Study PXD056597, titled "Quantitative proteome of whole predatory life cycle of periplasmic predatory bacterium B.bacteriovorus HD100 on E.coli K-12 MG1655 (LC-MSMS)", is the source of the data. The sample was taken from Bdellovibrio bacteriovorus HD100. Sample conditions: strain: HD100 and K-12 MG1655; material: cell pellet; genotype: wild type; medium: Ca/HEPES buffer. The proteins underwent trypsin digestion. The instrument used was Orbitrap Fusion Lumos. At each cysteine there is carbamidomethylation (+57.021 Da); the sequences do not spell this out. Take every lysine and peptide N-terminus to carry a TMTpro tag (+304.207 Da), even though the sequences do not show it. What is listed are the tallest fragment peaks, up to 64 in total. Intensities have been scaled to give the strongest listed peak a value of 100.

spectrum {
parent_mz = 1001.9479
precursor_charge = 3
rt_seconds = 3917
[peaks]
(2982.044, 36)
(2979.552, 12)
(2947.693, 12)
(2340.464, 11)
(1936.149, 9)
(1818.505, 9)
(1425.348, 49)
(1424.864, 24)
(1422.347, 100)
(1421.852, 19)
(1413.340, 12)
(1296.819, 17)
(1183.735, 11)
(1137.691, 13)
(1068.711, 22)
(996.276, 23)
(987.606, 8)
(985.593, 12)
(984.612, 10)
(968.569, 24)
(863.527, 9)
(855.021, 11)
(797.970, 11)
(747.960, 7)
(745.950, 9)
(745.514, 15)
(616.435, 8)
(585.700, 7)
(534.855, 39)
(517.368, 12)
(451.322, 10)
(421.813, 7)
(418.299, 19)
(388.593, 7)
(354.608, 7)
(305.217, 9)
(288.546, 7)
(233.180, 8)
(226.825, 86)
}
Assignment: IVVDKDNTTIIDGAGKK (99%)
Calculated monoisotopic mass: 3002.8122 Da | Backbone bonds with an ion: 9 of 16 | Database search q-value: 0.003 | Protein match: Chaperonin GroEL (groEL, Q6MRI1) | Position in protein: 322-338 | Residues whose order the peaks leave open: D4-D6, N7-T9, G13-K16
Fragment ions:
y5 2+ 534.855
b12 2+ 968.569
p-NH3 3+ 996.276
y5 1068.711
b1 418.299
y7 1296.819
b2 517.368
b9 2+ 797.970
y6 1183.735
y11-NH3 2+ 855.021
y1 451.322
whole tag 305.217
b12 1936.149
y11 2+ 863.527
b3 616.435